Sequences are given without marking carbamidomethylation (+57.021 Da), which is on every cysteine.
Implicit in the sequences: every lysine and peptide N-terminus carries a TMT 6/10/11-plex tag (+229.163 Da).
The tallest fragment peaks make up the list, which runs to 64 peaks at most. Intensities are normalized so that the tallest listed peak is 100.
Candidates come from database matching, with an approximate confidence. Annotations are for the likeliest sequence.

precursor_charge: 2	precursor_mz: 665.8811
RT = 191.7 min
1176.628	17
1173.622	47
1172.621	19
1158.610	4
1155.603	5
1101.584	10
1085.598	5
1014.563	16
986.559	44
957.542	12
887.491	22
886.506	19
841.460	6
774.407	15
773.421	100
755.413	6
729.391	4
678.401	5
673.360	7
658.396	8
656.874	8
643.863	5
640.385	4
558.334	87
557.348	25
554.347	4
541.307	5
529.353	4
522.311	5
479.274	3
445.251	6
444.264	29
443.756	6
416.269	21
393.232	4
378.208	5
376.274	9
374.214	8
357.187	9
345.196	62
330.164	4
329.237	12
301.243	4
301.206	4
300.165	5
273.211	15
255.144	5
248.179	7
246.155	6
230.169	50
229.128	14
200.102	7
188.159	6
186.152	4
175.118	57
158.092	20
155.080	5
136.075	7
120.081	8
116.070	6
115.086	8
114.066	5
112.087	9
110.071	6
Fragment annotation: 175.118 is y1 +R; 246.155 is y2 +A; 374.214 is y4 +GA; 445.251 is y5 +A; 558.334 is y6 +L; 673.360 is y7 +D; 774.407 is y8 +T; 887.491 is y9 +L; 986.559 is y10 +V; 345.196 is b1 +D; 444.264 is b2 +V; 557.348 is b3 +L; 658.396 is b4 +T; 773.421 is b5 +D; 886.506 is b6 +L; 957.542 is b7 +A; 1014.563 is b8 +G; 1085.598 is b9 +A; 158.092 is y1-NH3; 229.128 is y2-NH3; 300.165 is y3-NH3; 357.187 is y4-NH3; 541.307 is y6-NH3; 640.385 is b4-H2O; 755.413 is b5-H2O; 416.269 is a2; 529.353 is a3; 656.874 is parent-H2O 2+; 200.102 is int. AGA; 330.164 is int. LTD; 112.087 is immonium R-NH3; 230.169 is intact tag
Peptide call: DVLTDLAGAAR 99%
Modified residues: only the fixed ones
Chemical formula: C54[13C]4H100N15[15N]O19
Calculated monoisotopic mass: 1329.7455 Da
Bonds covered: 10 of 10
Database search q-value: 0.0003
Species: Chlamydomonas reinhardtii

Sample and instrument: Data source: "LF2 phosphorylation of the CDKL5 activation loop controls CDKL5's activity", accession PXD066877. The sample under study is from Chlamydomonas reinhardtii. Sample details: method: TMT 6-plex, Q Exactive Plus. Proteins were cut into peptides with trypsin. MS/MS fragmentation: HCD.